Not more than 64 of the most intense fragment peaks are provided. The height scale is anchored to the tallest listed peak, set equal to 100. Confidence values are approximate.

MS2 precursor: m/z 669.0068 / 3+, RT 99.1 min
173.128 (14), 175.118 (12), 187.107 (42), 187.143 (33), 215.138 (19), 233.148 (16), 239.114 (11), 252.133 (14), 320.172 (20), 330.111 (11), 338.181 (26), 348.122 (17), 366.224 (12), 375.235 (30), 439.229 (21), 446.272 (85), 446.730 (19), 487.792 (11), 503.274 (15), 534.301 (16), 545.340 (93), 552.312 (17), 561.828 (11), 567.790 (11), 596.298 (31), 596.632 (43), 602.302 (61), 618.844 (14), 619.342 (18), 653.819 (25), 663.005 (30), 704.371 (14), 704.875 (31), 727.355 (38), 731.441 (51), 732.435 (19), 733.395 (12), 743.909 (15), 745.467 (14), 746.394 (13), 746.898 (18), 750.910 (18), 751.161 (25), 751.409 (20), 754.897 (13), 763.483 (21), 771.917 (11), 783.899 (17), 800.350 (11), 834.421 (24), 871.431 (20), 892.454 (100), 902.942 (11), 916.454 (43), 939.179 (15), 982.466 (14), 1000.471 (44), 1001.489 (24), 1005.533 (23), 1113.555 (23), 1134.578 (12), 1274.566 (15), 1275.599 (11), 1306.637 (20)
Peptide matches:
* SLHTLFGDELC[Carboxymethyl]K[Carboxymethyl]VASLR (0.75)
Measured neutral mass: 2003.999 Da
Ions assigned: 173.128 a2, 175.118 y1, 187.143 int TL-CO, 215.138 int TL, 239.114 int HT, 320.172 b3-H2O, 338.181 b3, 348.122 int C[Carboxymethyl]K[Carboxymethyl], 366.224 y6^2+, 375.235 y3, 439.229 b4, 446.272 y4, 446.730 y7^2+, 503.274 y8^2+, 534.301 b5-H2O, 545.340 y5, 552.312 b5, 567.790 y9^2+, 602.302 y15^3+, 653.819 y11^2+, 663.005 prec-H2O^3+, 727.355 y12^2+, 731.441 y6, 783.899 y13^2+, 834.421 y14^2+, 871.431 b8, 892.454 y7, 902.942 y15^2+, 982.466 b9-H2O, 1000.471 b9, 1005.533 y8, 1113.555 b10, 1134.578 y9, 1274.566 b11, 1306.637 y11

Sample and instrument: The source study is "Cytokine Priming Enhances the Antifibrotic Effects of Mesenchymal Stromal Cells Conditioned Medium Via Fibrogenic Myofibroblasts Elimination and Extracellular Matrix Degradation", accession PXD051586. The biological source of the sample is Homo sapiens. Conditions of this sample: strain: adipose-derived mesenchymal stromal cells; material: conditioned medium; treatment: none (resting); extract: proteins retained on 3 kDa filter. Enzyme used for proteolysis: trypsin. Mass spectrometer used: Orbitrap Fusion.